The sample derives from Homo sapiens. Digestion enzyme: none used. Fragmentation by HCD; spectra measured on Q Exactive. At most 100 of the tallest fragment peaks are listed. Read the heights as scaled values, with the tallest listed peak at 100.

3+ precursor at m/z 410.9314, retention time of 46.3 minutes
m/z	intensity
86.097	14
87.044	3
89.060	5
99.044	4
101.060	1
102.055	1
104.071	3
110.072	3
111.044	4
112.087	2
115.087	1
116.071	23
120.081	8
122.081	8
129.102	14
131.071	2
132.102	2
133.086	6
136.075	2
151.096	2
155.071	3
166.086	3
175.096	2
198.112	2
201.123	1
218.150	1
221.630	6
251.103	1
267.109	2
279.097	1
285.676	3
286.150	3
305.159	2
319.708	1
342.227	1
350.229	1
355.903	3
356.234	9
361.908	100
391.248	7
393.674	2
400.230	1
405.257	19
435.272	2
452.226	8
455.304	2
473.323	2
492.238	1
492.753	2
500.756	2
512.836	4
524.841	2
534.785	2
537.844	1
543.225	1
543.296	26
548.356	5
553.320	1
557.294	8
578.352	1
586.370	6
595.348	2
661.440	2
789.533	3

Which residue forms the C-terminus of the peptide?
F, that is, phenylalanine.

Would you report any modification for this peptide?
None.

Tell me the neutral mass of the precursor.
Computed: 1229.772 Da. Method: (m/z − 1.00728) × 3.

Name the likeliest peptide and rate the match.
{"RERKILIRF": "near certain, 99%"}

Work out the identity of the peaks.
166.09 y1
435.27 y3
548.36 y4
661.44 y5
789.53 y6
473.32 y7++
537.84 y8++
286.15 b2
221.63 b3++
285.68 b4++
455.30 b7++
305.16 y2-NH3
553.32 b4-NH3
524.84 b8-NH3++
405.26 p-NH3+++
86.10 immonium L/I
102.06 immonium E
112.09 immonium R-NH3
120.08 immonium F

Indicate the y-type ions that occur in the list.
y1, y3, y4, y5, y6, y7 and y8.

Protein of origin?
Phosphatase and actin regulator 1 (PHACTR1, Q9C0D0), residues 514 to 522.

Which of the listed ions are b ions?
b2, b3, b4 and b7.